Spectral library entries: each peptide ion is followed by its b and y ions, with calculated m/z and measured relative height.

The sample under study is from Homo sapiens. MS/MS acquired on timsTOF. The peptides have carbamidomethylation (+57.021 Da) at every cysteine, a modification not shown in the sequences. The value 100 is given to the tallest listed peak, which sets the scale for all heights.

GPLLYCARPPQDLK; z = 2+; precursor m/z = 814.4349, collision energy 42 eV
268.1656 82 b3+
381.2496 59 b4+
544.3130 93 b5+
600.3351 55 y5+
697.3879 100 y6+
775.3807 41 b7+
924.5261 38 y8+
931.4818 61 b8+
1028.5345 53 b9+
1084.5568 91 y9+
1247.6201 38 y10+
1360.7042 39 y11+
1368.6729 26 b12+

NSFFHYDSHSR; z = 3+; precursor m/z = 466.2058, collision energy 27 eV
262.1510 10 y2+
399.2099 23 y3+
451.1992 45 y7++
486.2419 27 y4+
524.7334 38 y8++
601.2689 100 y5+
633.2780 21 b5+
641.7836 54 y10++
764.3322 16 y6+
901.3911 23 y7+

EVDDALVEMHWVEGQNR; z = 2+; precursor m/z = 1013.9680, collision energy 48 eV
459.1722 57 b4+
474.2419 97 y4+
530.2093 80 b5+
603.2845 100 y5+
643.2933 63 b6+
702.3529 58 y6+
742.3618 32 b7+
871.4044 73 b8+
888.4323 62 y7+
1002.4448 47 b9+
1025.4912 23 y8+
1139.5038 70 b10+
1156.5316 66 y9+
1285.5742 36 y10+
1384.6427 37 y11+

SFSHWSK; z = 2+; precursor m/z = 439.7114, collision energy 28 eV
234.1448 43 y2+
420.2242 43 y3+
459.1987 17 b4+
557.2831 38 y4+
644.3151 100 y5+
645.2780 62 b5+
732.3100 15 b6+
791.3835 44 y6+

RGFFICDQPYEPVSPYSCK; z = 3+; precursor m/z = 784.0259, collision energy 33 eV
391.1943 44 b6++
469.2260 100 y8++
508.2667 33 b4+
512.7371 41 b8++
557.2388 30 y4+
561.2635 42 b9++
621.3508 69 b5+
642.7952 23 b10++
654.2916 32 y5+
663.8054 50 y11++
707.3165 26 b11++
741.3236 37 y6+
781.3814 14 b6+
840.3920 41 y7+
848.8931 25 b14++
896.4083 31 b7+
897.4194 33 b15++
937.4448 70 y8+
1024.4669 55 b8+
1066.4874 5 y9+
1229.5507 22 y10+

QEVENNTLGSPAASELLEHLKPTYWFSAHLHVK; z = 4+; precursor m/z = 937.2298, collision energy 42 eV
317.1952 79 y5++
357.1768 100 b3+
486.2195 44 b4+
633.3831 48 y5+
743.3855 73 y12++
791.4523 62 y7+
815.3530 49 b7+
938.5207 56 y8+
997.0258 41 y16++
1124.6000 56 y9+
1337.7107 40 y23++
1485.7638 13 y12+

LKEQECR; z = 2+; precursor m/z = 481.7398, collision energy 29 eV
335.1496 70 y2+
371.2289 76 b3+
464.1922 93 y3+
592.2508 59 y4+
628.3301 60 b5+
721.2933 100 y5+
849.3883 29 y6+

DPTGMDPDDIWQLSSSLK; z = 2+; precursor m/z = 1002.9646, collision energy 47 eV
314.1347 100 b3+
371.1561 41 b4+
434.2609 48 y4+
502.1966 99 b5+
521.2930 62 y5+
617.2236 69 b6+
634.3770 38 y6+
762.4356 77 y7+
944.3302 33 b9+
948.5149 52 y8+
1176.6259 19 y10+

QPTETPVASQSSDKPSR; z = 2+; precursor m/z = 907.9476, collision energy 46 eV
359.2037 99 y3+
456.2089 74 b4+
487.2987 71 y4+
557.2566 39 b5+
753.3777 100 b7+
904.4483 77 y8+
991.4803 28 y9+
1062.5175 72 y10+
1258.6385 50 y12+
1359.6863 24 y13+

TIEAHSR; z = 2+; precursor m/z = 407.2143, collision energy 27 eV
262.1510 91 y2+
399.2099 85 y3+
470.2470 63 y4+
599.2896 100 y5+
712.3737 46 y6+

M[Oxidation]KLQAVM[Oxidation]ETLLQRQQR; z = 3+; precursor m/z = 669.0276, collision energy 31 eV
358.2015 93 y5++
414.7436 86 y6++
471.2856 100 y7++
532.7594 67 b9++
659.8484 44 y10++
715.3958 42 y5+
828.4799 30 y6+
929.5200 7 y15++
941.5639 33 y7+
1064.5115 53 b9+
1177.5956 35 b10+
1290.6796 36 b11+

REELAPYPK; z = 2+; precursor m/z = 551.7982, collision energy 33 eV
244.1656 28 y2+
407.2289 9 y3+
415.1936 22 b3+
504.2816 34 y4+
528.2776 21 b4+
575.3188 5 y5+
599.3148 84 b5+
688.4028 15 y6+
696.3675 13 b6+
859.4308 100 b7+